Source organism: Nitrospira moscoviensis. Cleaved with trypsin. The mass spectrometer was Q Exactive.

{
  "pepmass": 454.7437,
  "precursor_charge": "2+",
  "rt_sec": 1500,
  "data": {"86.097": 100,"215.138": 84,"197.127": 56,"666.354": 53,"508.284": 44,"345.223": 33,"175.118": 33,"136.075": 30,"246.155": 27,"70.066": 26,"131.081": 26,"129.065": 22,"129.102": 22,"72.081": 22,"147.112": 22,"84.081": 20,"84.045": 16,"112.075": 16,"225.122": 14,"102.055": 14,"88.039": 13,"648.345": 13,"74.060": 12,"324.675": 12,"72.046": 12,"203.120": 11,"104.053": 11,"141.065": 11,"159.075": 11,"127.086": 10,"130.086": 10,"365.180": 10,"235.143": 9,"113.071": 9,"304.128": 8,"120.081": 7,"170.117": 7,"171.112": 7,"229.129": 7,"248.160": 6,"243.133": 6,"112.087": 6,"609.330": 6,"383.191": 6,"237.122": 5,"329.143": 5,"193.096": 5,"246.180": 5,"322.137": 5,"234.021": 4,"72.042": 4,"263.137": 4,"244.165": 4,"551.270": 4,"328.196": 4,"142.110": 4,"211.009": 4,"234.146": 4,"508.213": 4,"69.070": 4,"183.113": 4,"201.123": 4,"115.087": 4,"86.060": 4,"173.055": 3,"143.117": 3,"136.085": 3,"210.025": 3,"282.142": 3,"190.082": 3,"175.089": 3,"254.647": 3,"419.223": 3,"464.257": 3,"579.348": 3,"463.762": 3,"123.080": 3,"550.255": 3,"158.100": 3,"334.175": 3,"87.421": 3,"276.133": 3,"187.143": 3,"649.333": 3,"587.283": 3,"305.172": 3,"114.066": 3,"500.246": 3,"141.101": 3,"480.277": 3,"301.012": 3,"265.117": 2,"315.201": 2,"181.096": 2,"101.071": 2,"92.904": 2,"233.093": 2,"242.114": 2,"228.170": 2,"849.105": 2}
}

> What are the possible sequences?
* EIGTYVAR - secure

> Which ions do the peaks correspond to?
| m/z | ion |
|---|---|
| 72.081 | imm(V) |
| 74.060 | imm(T) |
| 84.045 | imm(E-H2O) |
| 86.097 | imm(L/I) |
| 102.055 | a1 |
| 112.087 | imm(R-NH3) |
| 131.081 | GT-CO internal |
| 136.075 | imm(Y) |
| 141.065 | GT-H2O internal |
| 143.117 | IG-CO internal |
| 159.075 | GT internal |
| 171.112 | IG internal |
| 175.118 | y1 |
| 215.138 | a2 |
| 225.122 | b2-H2O |
| 229.129 | y2-NH3 |
| 235.143 | YV-CO internal |
| 237.122 | TY-CO internal |
| 243.133 | b2 |
| 246.155 | y2 |
| 254.647 | y4++ |
| 263.137 | YV internal |
| 265.117 | TY internal |
| 282.142 | b3-H2O |
| 304.128 | GTY-H2O internal |
| 305.172 | y5++ |
| 322.137 | GTY internal |
| 324.675 | y6-H2O++ |
| 328.196 | y3-NH3 |
| 334.175 | YVA internal |
| 345.223 | y3 |
| 383.191 | b4-H2O |
| 508.284 | y4 |
| 609.330 | y5 |
| 648.345 | y6-H2O |
| 649.333 | y6-NH3 |
| 666.354 | y6 |

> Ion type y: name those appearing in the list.
y1, y2, y3, y4, y5 and y6.

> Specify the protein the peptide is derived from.
GspL periplasmic domain-containing protein (NITMOv2_2113, A0A0K2GC50), residues 291 to 298.

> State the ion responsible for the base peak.
m/z 86.097 is identified as imm(L/I), representing the immonium ion of leucine or isoleucine.